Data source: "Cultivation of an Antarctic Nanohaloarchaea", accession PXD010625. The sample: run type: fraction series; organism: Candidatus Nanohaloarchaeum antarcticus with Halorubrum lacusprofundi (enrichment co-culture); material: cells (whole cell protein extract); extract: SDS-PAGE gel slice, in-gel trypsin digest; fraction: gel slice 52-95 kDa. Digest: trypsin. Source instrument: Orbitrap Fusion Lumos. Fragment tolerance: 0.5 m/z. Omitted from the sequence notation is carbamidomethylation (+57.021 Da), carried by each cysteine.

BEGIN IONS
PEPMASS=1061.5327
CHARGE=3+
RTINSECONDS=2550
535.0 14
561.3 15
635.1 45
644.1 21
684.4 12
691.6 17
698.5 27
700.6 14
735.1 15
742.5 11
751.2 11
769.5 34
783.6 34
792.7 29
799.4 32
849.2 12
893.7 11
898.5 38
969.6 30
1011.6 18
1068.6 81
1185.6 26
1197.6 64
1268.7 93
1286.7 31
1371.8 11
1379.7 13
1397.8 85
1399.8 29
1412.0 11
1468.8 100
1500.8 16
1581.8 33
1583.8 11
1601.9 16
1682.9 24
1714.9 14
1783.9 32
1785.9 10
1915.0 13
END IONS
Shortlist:
#1 LDRDALDGLSETITTLAEAEGLEAHAESVR | 0.99
Molecular formula: C133H220N38O52
Calculated mass: 3181.5739 Da
Precursor mass error: +0.8 ppm
Bonds covered: 19 of 29
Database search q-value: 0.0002
Annotated peaks:
- 561.3: y5
- 698.5: y6 +H
- 769.5: y7 +A
- 898.5: y8 +E
- 1011.6: y9 +L
- 1068.6: y10 +G
- 535.0: y10^2
- 1197.6: y11 +E
- 1268.7: y12 +A
- 635.1: y12^2
- 1397.8: y13 +E
- 1468.8: y14 +A
- 735.1: y14^2
- 1581.8: y15 +L
- 1682.9: y16 +T
- 1783.9: y17 +T
- 684.4: b6
- 799.4: b7 +D
- 969.6: b9 +GL
- 1185.6: b11 +SE
- 1286.7: b12 +T
- 644.1: b12^2
- 700.6: b13^2 +I
- 1500.8: b14 +T
- 751.2: b14^2
- 1601.9: b15 +T
- 1714.9: b16 +L
- 1785.9: b17 +A
- 893.7: b17^2
- 1915.0: b18 +E
- 1412.0: b27^2
- 1379.7: y13-H2O
- 1583.8: b15-H2O
- 792.7: b15-H2O^2
- 849.2: b16-H2O^2
- 1371.8: a13
- 1399.8: b13 or y27^2